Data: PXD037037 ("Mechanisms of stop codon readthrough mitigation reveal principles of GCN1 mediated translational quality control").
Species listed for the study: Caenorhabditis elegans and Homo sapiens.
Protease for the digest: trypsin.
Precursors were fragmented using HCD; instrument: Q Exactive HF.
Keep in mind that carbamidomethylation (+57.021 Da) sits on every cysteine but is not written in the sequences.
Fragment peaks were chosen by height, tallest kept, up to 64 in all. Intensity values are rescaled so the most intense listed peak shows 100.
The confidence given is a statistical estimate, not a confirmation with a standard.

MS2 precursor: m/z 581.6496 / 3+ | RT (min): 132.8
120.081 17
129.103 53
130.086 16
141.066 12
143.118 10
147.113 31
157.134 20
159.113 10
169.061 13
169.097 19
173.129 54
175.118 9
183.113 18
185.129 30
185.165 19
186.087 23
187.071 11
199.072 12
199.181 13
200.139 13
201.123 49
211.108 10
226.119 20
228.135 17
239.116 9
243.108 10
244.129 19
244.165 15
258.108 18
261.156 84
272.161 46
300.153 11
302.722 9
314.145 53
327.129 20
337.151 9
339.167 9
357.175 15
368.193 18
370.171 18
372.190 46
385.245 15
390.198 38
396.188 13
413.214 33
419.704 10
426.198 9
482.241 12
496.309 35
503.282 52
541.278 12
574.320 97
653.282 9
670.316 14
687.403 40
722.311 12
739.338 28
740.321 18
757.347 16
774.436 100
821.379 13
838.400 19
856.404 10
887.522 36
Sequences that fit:
- ANQVQESVISLALENK (confidence 0.99)
PTMs: none
Calculated monoisotopic mass: 1741.9210 Da
Explained intensity: 75%
Backbone bonds with an ion: 14 of 15
Protein's organism: Caenorhabditis elegans
Residues whose order the peaks leave open: A1-N2
Annotated peaks:
* 774.436 = y7
* 574.320 = y5
* 261.156 = y2
* 173.129 = int IS-CO
* 314.145 = b3
* 129.103 = y1-H2O
* 503.282 = y4
* 201.123 = int IS
* 372.190 = y3-H2O
* 272.161 = int SLA
* 687.403 = y6
* 390.198 = y3
* 887.522 = y8
* 413.214 = b4
* 147.113 = y1
* 185.129 = int LA
* 739.338 = b7-H2O
* 186.087 = b2
* 157.134 = int LA-CO
* 244.129 = y2-NH3
* 838.400 = b8-H2O
* 183.113 = int IS-H2O
* 740.321 = b7-NH3
* 258.108 = int QE
* 228.135 = int QV
* 130.086 = y1-NH3
* 757.347 = b7
* 385.245 = int ISLA
* 357.175 = int VQE
* 670.316 = b6
* 169.061 = b2-NH3
* 200.139 = int QV-CO
* 396.188 = b4-NH3
* 541.278 = b5
* 243.108 = int NQ
* 339.167 = int VQE-H2O